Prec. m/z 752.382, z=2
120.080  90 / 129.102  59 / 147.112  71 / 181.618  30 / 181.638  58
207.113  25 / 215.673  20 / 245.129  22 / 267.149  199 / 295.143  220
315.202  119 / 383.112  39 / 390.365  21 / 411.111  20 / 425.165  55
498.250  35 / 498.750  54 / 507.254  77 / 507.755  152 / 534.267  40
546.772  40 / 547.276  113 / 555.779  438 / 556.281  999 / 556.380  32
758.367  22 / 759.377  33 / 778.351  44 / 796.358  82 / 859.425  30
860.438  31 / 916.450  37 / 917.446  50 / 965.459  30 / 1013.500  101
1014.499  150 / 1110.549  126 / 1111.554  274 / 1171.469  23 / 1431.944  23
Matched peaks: 147.112 (y1 +K), 315.202 (y3 +PA), 859.425 (y11), 916.450 (y12 +G), 1013.500 (y13 +P), 507.254 (y13(2+)), 1110.549 (y14 +P), 555.779 (y14(2+)), 295.143 (b2 +FF), 917.446 (b10), 129.102 (y1-H2O), 498.250 (y13-H2O(2+)), 546.772 (y14-H2O(2+)), 267.149 (a2), 120.080 (Imm-F)
Candidates:
* FFVPPGTGGGGGGTPAK [0.99]
Theoretical neutral mass: 1502.7518 Da
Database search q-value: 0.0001
Cleavage: one end was not made by the enzyme

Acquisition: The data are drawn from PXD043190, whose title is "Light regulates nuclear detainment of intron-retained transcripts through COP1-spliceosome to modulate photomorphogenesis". This sample is of Arabidopsis thaliana origin. The study asks how light and the E3 ligase COP1 control intron retention and nuclear detainment of intron-retained transcripts through the spliceosome during Arabidopsis seedling photomorphogenesis. For this proteomics part, tagged dominant cop1-6 suppressor proteins (DCS1–DCS6) were immunoprecipitated from overexpression lines, and co-purified proteins were identified to define the DCS interactomes and their links to the spliceosome. Sample conditions: genotype: DCS1 overexpression (YFP tag); treatment: immunoprecipitation bait DCS1 (YFP tag). Digest: trypsin. Instrument: Orbitrap Fusion (fragmentation by HCD).